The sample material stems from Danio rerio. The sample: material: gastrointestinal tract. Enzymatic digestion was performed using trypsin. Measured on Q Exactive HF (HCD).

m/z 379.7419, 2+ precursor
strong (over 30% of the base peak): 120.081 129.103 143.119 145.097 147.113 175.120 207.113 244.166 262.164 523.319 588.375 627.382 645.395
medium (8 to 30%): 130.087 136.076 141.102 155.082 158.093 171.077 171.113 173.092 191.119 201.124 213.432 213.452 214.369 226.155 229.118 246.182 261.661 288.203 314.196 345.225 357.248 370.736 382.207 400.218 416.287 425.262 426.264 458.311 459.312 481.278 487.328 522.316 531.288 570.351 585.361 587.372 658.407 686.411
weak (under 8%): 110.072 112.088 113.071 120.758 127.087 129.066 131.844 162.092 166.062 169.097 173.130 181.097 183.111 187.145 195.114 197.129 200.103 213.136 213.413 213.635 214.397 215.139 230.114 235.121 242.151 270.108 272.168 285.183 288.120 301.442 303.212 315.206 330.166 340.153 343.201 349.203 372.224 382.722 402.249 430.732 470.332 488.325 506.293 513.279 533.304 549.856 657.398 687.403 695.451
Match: LGTAGLVK
Chance of being right: 0.99
Formula: C34H63N9O10 | Mass error: -0.7 ppm | Share of listed intensity explained: 36% | Bond coverage: 7 of 7 | Protein: T-complex protein 1 subunit epsilon (cct5, Q6NVI6) | Position in protein: 353-360 | Precursor neutral mass: 757.469 Da | Stretches of unproven order: none
Assignments: 129.103 (y1-H2O), 130.087 (y1-NH3), 143.119 (a2), 147.113 (y1), 171.113 (b2), 230.114 (int. GTA), 242.151 (int. AGL), 244.166 (y5++), 246.182 (y2), 314.196 (y7-H2O++), 315.206 (a4), 343.201 (b4), 370.736 (precursor-H2O++), 372.224 (a5), 382.207 (b5-H2O), 400.218 (b5), 416.287 (y4), 487.328 (y5), 588.375 (y6), 627.382 (y7-H2O), 645.395 (y7)